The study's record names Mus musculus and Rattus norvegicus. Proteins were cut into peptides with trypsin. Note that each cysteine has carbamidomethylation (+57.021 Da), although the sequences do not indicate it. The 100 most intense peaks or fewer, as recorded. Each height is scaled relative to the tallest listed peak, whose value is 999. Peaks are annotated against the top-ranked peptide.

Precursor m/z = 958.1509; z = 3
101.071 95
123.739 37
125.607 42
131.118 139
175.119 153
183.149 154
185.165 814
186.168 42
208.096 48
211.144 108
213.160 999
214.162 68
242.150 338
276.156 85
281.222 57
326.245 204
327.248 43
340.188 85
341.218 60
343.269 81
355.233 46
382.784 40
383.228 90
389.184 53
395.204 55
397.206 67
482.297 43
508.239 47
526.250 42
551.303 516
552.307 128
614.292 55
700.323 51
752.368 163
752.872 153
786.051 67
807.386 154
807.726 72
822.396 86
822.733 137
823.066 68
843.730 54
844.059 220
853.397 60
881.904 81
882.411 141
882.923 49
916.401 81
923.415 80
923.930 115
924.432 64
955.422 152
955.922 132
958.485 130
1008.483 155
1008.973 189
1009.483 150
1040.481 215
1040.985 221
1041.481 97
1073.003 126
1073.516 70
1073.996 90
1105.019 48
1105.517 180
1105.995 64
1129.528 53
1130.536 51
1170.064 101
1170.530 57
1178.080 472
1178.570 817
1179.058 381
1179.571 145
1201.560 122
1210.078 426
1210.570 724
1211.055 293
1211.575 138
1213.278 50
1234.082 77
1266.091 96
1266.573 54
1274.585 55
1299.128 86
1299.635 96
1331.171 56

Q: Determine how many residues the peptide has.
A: A total of 25 residues.

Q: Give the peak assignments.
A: imm Q at 101.071 | y1+ at 175.119 | internal-PL-CO at 183.149 | a2+ at 185.165 | a2+ M+1 at 186.168 | internal-PL at 211.144 | b2+ at 213.160 | b2+ M+1 at 214.162 | internal-LQ at 242.150 | y4++ at 276.156 | b3+ at 326.245 | b3+ M+1 at 327.248 | internal-PLE at 340.188 | internal-ILQ at 355.233 | internal-PLEG at 397.206 | y4+ at 551.303 | y4+ M+1 at 552.307 | y10++ at 614.292 | y12++ at 752.368 | y12++ M+1 at 752.872 | y14++ at 853.397 | y15++ at 881.904 | y15++ M+1 at 882.411 | y16++ at 955.422 | y16++ M+1 at 955.922 | y18-CH4SO++ at 1008.483 | y18++ at 1040.481 | y18++ M+1 at 1040.985 | y18++ M+2 at 1041.481 | y19-CH4SO++ at 1073.003 | y19++ at 1105.019 | y21-NH3++ at 1201.560 | y21++ at 1210.078 | y10-NH3+ at 1210.570 | y10-NH3+ M+1 at 1211.575

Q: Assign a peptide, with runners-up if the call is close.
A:
* VILQPLEGIM[Oxidation]GSDYINANYVDGYRR - 0.99

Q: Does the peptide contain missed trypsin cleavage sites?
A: No cut occurred after R24, so the count is 1.

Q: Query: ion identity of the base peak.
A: The ion at m/z 213.160 is b2+, corresponding to the first 2 residues (VI), charge 1+.

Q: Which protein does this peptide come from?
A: Receptor-type tyrosine-protein phosphatase S (Ptprs, B0V2N1, Mus musculus), residues 1392 to 1416 (shared; other genes: 3).